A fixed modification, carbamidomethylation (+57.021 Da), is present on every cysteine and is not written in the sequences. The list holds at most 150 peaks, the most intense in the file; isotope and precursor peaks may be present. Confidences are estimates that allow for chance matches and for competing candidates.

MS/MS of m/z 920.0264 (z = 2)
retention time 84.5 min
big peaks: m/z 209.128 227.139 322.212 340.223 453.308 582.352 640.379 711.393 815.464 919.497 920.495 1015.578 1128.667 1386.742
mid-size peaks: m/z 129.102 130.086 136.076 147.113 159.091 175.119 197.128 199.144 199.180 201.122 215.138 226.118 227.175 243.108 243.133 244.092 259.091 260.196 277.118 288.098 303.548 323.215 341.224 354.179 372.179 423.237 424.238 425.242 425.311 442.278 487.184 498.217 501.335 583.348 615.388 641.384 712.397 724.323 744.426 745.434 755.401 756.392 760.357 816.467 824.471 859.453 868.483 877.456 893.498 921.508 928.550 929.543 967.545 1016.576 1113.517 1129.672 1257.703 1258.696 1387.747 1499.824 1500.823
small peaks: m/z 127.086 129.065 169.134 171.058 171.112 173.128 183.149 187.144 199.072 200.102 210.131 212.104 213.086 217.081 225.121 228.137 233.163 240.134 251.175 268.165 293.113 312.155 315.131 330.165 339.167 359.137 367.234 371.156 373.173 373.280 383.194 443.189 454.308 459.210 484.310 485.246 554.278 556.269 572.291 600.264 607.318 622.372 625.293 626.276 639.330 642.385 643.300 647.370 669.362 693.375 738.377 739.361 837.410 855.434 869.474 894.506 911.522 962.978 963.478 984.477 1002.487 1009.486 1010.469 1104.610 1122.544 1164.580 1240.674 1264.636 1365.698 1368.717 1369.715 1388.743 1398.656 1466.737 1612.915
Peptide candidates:
* [+26.0157]-LSLLEELSLAENQLLK, probability 0.90
Modified residues: an acetaldehyde adduct on the N-terminus
Calculated mass: 1838.0401 Da
Bonds covered: 14 of 15
From protein: Mimecan (OGN, P20774)
Measured neutral mass: 1838.038 Da
Order not fixed by the main ion series: L1-S2
Marked peaks: 129.10: y1-H2O, 130.09: y1-NH3, 147.11: y1, 173.13: internal-SL-CO, 199.14: a2, 199.18: internal-LL-CO, 201.12: internal-SL, 209.13: b2-H2O, 210.13: b2-H2O iso1, 215.14: internal-LE-CO, 225.12: internal-LE-H2O, 227.14: b2, 227.18: internal-LL, 243.11: internal-NQ, 243.13: internal-LE, 244.09: internal-EN, 259.09: internal-EE, 260.20: y2, 312.16: internal-ELS-H2O, 315.13: internal-AEN, 322.21: b3-H2O, 323.22: b3-H2O iso1, 330.17: internal-ELS, 340.22: b3, 341.22: b3 iso1, 372.18: internal-LEE, 373.28: y3, 425.31: a4, 443.19: internal-AENQ, 453.31: b4, 454.31: b4 iso1, 459.21: internal-EELS, 484.31: y4-NH3, 501.34: y4, 582.35: b5, 615.39: y5, 693.38: b6-H2O, 711.39: b6, 712.40: b6 iso1, 744.43: y6, 745.43: y6 iso1, 815.46: y7, 816.47: y7 iso1, 824.47: b7, 893.50: b8-H2O, 894.51: b8-H2O iso1, 911.52: b8, 928.55: y8, 1015.58: y9, 1016.58: y9 iso1, 1128.67: y10, 1129.67: y10 iso1, 1240.67: y11-NH3, 1257.70: y11, 1258.70: y11 iso1, 1368.72: y12-H2O, 1369.72: y12-NH3, 1386.74: y12, 1387.75: y12 iso1, 1388.74: y12 iso2, 1499.82: y13, 1500.82: y13 iso1, 1612.92: y14

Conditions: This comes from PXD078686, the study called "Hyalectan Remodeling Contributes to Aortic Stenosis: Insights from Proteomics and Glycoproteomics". The sample is from Homo sapiens. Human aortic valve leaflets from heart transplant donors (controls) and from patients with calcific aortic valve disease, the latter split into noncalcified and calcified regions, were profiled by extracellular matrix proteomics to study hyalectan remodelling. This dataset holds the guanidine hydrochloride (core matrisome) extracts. Sample details: material: aortic valve leaflet; extract: 4 M guanidine hydrochloride extract (core matrisome), deglycosylated. The proteins underwent trypsin digestion. The fragmentation method was HCD, and the measurements were made on Q Exactive HF.